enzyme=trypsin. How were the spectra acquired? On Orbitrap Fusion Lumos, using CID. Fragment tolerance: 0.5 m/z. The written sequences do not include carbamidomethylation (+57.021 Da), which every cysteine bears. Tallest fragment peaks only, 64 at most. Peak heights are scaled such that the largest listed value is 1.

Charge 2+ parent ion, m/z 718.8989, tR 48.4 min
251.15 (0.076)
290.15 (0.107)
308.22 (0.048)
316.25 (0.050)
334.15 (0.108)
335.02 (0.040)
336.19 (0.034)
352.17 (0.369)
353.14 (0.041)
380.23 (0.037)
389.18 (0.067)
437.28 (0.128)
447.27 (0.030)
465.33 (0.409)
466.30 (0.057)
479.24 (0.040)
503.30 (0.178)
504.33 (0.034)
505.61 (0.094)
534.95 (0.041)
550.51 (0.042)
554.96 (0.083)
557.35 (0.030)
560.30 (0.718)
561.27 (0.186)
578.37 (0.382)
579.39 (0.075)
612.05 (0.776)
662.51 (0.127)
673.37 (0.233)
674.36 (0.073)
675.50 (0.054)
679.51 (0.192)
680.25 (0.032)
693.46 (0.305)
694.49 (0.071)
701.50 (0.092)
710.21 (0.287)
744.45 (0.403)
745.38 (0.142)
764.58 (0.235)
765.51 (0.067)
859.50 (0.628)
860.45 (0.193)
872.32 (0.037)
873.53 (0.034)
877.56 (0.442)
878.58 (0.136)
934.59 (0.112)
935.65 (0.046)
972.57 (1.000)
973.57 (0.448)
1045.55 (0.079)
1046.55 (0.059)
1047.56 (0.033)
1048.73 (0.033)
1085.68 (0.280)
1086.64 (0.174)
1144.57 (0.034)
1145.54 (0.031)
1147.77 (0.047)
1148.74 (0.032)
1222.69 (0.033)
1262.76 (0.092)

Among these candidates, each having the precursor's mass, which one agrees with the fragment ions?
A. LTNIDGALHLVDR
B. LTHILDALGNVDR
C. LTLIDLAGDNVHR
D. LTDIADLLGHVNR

Answer: B

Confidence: confident
Ions assigned: y2 = 290.15, b3-18 = 334.15, b3 = 352.17, b3 M+1 = 353.14, y3 = 389.18, a4 = 437.28, b4-18 = 447.27, b4 = 465.33, b4 M+1 = 466.30, y4 = 503.30, y4 M+1 = 504.33, a5 = 550.51, y5 = 560.30, y5 M+1 = 561.27, b5 = 578.37, b5 M+1 = 579.39, y11^2 = 612.05, y12^2 = 662.51, y6 = 673.37, y6 M+1 = 674.36, b6 = 693.46, b6 M+1 = 694.49, parent-18^2 = 710.21, y7 = 744.45, y7 M+1 = 745.38, b7 = 764.58, b7 M+1 = 765.51, y8 = 859.50, y8 M+1 = 860.45, b8 = 877.56, b8 M+1 = 878.58, b9 = 934.59, b9 M+1 = 935.65, y9 = 972.57, y9 M+1 = 973.57, y10 = 1085.68, y10 M+1 = 1086.64, b11 = 1147.77, b11 M+1 = 1148.74, y11 = 1222.69, b12 = 1262.76